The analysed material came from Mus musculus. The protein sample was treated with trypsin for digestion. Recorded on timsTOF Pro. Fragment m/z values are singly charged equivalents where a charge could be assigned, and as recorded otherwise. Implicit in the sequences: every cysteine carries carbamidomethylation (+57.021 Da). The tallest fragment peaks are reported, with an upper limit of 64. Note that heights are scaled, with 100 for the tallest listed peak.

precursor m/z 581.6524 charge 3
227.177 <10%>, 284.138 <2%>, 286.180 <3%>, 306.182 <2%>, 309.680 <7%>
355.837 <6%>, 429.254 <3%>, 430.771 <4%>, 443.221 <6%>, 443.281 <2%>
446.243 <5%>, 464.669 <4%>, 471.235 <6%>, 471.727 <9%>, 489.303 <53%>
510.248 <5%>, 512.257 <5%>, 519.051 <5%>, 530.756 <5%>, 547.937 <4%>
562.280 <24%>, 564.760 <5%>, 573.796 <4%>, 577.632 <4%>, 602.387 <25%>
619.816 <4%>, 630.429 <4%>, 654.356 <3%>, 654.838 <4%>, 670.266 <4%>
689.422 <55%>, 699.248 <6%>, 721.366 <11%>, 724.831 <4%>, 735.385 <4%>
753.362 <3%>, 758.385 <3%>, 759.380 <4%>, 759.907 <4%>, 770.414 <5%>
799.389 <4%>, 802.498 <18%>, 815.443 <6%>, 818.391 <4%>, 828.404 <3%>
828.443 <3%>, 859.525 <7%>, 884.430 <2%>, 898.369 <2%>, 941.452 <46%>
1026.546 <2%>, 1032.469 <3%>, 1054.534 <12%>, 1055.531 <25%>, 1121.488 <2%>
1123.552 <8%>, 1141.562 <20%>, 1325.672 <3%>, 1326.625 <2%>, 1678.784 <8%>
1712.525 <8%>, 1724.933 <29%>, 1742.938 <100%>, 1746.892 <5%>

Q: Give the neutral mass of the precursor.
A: 1741.935 Da. Working: subtract the proton mass 1.00728 from the m/z, then multiply by 3.

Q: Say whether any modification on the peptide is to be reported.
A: Yes, hydroxyisobutyrylation on K13.

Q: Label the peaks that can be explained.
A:
489.30	y4
602.39	y5 +I
689.42	y6 +S
802.50	y7 +L
859.53	y8 +G
815.44	y14^2
227.18	b2 +IL
721.37	b6
884.43	b7 +Y
941.45	b8 +G
471.24	b8^2
1054.53	b9 +L
1141.56	b10 +S
1325.67	b12 +IA
770.41	b13^2 +K[+86.0368]
1123.55	b10-H2O
562.28	b10-H2O^2
654.84	b12-NH3^2
1026.55	a9
1742.94	p

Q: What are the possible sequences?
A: ILNHENYGLSIAK[+86.0368]GK
Conf.: 85%

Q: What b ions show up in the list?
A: b2, b6, b7, b8, b9, b10, b12 and b13.